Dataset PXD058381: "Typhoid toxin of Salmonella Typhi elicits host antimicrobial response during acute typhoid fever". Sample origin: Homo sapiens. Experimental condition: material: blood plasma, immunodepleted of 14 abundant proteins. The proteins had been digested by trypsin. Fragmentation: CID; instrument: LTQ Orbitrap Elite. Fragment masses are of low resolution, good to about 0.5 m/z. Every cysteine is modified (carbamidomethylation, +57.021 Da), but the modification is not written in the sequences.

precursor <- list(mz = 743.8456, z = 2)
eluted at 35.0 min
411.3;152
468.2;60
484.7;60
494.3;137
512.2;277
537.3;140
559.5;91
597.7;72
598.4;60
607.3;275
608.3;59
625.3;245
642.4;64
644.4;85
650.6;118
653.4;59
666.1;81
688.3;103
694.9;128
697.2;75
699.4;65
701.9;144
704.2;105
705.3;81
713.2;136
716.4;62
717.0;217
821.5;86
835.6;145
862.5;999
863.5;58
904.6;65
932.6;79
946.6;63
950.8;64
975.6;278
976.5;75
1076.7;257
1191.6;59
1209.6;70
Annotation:
862.5  y8
975.6  y9
512.2  b5
607.3  b6-H2O or y11²⁺
1076.7  y10
625.3  b6
411.3  b4
537.3  y5
494.3  b5-H2O
821.5  b8
932.6  b9-H2O
976.5  y9 isotope
1209.6  b12
598.4  y11-H2O²⁺
1191.6  b12-H2O
863.5  y8 isotope
Assignment: (fo)-SGTHTLPVESGDMK
P(correct): 0.75
Close rivals: S(fo)GTHTLPVESGDMK, 0.10
Taxon: Homo sapiens
Observed mass: 1485.677 Da